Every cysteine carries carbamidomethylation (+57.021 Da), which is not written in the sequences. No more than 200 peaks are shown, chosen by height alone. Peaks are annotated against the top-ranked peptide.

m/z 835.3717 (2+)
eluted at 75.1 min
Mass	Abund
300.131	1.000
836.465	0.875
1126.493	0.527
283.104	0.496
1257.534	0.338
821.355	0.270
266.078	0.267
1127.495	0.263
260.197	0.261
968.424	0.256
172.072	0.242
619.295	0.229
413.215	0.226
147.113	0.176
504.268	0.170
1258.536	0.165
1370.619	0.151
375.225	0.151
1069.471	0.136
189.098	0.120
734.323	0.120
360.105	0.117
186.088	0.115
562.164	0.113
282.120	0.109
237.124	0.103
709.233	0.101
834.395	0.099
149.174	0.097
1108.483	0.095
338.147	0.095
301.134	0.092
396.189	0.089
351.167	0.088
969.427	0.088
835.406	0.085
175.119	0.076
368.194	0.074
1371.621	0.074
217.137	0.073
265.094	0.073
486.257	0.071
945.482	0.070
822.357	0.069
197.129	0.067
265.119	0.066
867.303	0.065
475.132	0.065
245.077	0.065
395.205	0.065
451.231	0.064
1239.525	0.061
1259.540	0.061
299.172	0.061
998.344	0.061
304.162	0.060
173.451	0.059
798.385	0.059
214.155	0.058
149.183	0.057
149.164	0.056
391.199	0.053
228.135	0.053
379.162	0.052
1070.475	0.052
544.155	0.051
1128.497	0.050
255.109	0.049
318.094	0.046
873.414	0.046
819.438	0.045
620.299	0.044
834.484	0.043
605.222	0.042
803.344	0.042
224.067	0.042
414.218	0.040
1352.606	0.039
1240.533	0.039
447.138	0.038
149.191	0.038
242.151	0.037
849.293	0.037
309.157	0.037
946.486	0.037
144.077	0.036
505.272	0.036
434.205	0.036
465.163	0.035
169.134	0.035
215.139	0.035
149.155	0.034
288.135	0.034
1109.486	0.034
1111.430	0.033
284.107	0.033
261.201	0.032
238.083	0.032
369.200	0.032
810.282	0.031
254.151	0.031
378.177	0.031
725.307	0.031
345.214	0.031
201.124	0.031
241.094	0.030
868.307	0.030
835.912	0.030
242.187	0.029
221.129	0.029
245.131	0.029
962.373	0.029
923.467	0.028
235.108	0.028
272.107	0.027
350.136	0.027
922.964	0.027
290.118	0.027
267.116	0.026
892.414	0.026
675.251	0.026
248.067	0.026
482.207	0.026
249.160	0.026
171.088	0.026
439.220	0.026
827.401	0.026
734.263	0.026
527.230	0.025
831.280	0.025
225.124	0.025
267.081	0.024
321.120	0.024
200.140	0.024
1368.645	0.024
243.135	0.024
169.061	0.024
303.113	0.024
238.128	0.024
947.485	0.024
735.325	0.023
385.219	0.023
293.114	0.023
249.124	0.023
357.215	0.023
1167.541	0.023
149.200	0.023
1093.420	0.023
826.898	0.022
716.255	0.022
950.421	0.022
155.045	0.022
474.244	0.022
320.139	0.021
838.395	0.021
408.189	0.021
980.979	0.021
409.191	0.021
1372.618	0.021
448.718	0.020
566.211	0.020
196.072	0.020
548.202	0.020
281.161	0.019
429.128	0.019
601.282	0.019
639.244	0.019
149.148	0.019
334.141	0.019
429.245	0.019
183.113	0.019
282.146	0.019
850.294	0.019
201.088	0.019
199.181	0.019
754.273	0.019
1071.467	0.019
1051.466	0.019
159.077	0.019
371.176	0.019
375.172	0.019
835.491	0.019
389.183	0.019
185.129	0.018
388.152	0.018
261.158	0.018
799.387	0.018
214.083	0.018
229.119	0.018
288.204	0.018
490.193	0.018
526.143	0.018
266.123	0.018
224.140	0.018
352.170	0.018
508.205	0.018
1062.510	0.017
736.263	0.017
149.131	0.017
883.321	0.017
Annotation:
* 147.11 = y1 +K
* 260.20 = y2 +L
* 375.23 = y3 +D
* 504.27 = y4 +E
* 619.30 = y5 +D
* 734.32 = y6 +D
* 821.36 = y7 +S
* 968.42 = y8 +F
* 1069.47 = y9 +T
* 1126.49 = y10 +G
* 1257.53 = y11 +M
* 1370.62 = y12 +L
* 172.07 = b2 +NG
* 300.13 = b3 +Q
* 413.22 = b4 +L
* 601.28 = b6 +MG
* 242.19 = y2-18
* 357.22 = y3-18
* 486.26 = y4-18
* 803.34 = y7-18
* 950.42 = y8-18
* 1108.48 = y10-18
* 1239.53 = y11-18
* 1352.61 = y12-18
* 155.05 = b2-17
* 282.12 = b3-18
* 283.10 = b3-17
* 395.21 = b4-18
* 396.19 = b4-17
* 527.23 = b5-17
* 144.08 = a2
* 385.22 = a4
* 159.08 = internal GT
* 186.09 = internal GQ
* 201.12 = internal DL-28
* 214.16 = internal QL-28
* 217.14 = internal LM-28
* 221.13 = internal TF-28
* 229.12 = internal DL
* 235.11 = internal FS
* 242.15 = internal QL
* 245.08 = internal DE
* 245.13 = internal LM
* 249.12 = internal TF
* 272.11 = internal MGT-18
* 290.12 = internal MGT
* 299.17 = internal GQL
* 318.09 = internal SDD
* 350.14 = internal FSD
* 360.11 = internal DDE
* 447.14 = internal SDDE
* 465.16 = internal FSDD
* 475.13 = internal DDED
* 261.20 = y2 isotope
* 284.11 = b3-17 isotope
* 301.13 = b3 isotope
* 414.22 = b4 isotope
* 505.27 = y4 isotope
* 620.30 = y5 isotope
* 735.33 = y6 isotope
* 822.36 = y7 isotope
* 969.43 = y8 isotope
* 1070.48 = y9 isotope
* 1109.49 = y10-18 isotope
* 1127.50 = y10 isotope
* 1128.50 = y10 2nd isotope
* 1240.53 = y11-18 isotope
* 1258.54 = y11 isotope
* 1259.54 = y11 2nd isotope
* 1371.62 = y12 isotope
* 1372.62 = y12 2nd isotope
Proposed sequence: NGQLMGTFSDDEDLK
How sure: near certain
Formula: C69H108N18O28S
Bond coverage: 13 of 14
Protein: MORN repeat protein (HMPREF0397_0397, D5RB12)

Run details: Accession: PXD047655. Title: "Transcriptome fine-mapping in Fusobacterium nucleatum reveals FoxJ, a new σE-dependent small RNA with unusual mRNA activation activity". Sample origin: Fusobacterium nucleatum subsp. nucleatum ATCC 23726. Experimental condition: strain: ATCC 23726; material: cells; genome: NZ_CP028109.1. Digestion enzyme: trypsin. These are HCD spectra acquired on Orbitrap Fusion.